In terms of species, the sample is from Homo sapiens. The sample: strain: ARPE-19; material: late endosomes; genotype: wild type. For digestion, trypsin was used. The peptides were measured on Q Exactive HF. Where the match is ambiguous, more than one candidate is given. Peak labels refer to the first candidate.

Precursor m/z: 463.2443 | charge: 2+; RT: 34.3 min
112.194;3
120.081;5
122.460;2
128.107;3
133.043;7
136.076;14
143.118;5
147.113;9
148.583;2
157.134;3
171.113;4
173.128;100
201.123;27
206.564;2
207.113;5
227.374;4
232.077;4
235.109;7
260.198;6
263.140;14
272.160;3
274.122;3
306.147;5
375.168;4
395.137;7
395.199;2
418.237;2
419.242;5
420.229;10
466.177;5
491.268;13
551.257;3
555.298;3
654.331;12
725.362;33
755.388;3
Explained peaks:
173.128,a(2)
725.362,y(6)
201.123,b(2)
136.076,Y immonium
491.268,y(4)
654.331,y(5)
420.229,y(3)
147.113,y(1)
133.043,C(cam) immonium
235.109,internal-AY
395.137,internal-YAC[Carbamidomethyl]
260.198,y(2)
306.147,internal-AYA
207.113,internal-AY-CO
466.177,internal-AYAC[Carbamidomethyl]
232.077,internal-AC[Carbamidomethyl]
272.160,b(3)
274.122,internal-C[Carbamidomethyl]L
Suggested sequence: SLAYAC[Carbamidomethyl]LK (prob. 99%)
Elemental formula: C41H68N10O12S | Error: +0.2 ppm | Matched intensity: 80% | Backbone bonds with an ion: 6 of 7 | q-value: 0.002 | Source protein: Sugar phosphate exchanger 3 (SLC37A3, Q8NCC5) | Species: Homo sapiens | Specificity: one end was not made by the enzyme | Residues whose order the peaks leave open: S1-L2